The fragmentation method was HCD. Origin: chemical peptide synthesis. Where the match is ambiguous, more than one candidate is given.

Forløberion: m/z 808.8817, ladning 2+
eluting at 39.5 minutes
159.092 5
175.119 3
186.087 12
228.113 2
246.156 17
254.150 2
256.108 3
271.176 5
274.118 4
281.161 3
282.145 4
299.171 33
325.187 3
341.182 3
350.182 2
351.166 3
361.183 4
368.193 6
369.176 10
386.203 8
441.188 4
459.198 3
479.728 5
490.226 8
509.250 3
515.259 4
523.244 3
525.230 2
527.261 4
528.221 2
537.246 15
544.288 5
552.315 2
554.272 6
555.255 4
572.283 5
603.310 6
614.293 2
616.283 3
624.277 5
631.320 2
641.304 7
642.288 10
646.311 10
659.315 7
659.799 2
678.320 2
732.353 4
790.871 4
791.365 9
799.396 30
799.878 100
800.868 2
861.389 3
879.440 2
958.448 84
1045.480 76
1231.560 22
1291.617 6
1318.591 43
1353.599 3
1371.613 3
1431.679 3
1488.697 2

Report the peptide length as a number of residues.
A total of 14 residues.

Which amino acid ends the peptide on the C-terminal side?
Arginine (R)

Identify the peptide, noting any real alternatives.
QGISWSPEEIEDAR
Estimated confidence: 99%

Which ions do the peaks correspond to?
* 159.092 = imm. W
* 175.119 = y1+
* 186.087 = b2+
* 246.156 = y2+
* 256.108 = internal SW-H2O
* 271.176 = a3+
* 274.118 = internal SW
* 281.161 = b3-H2O+
* 282.145 = b3-NH3+
* 299.171 = b3+
* 361.183 = y3+
* 368.193 = b4-H2O+
* 369.176 = b4-NH3+
* 386.203 = b4+
* 479.728 = y8++
* 490.226 = y4+
* 523.244 = y9++
* 544.288 = a5+
* 554.272 = b5-H2O+
* 555.255 = b5-NH3+
* 572.283 = b5+
* 603.310 = y5+
* 616.283 = y10++
* 631.320 = a6+
* 641.304 = b6-H2O+
* 642.288 = b6-NH3+
* 659.315 = b6+
* 659.799 = y11++
* 732.353 = y6+
* 799.878 = parent-H2O++
* 861.389 = y7+
* 958.448 = y8+
* 1045.480 = y9+
* 1231.560 = y10+
* 1318.591 = y11+
* 1353.599 = b12-H2O+
* 1371.613 = b12+
* 1431.679 = y12+
* 1488.697 = y13+

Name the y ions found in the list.
y1, y2, y3, y4, y5, y6, y7, y8, y9, y10, y11, y12 and y13.

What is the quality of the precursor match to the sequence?
The expected m/z is 808.8812, making the error +0.6 ppm.

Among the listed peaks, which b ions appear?
b2, b3, b4, b5, b6 and b12.

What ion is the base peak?
Identity of m/z 799.878: parent-H2O++ - the whole peptide after loss of water.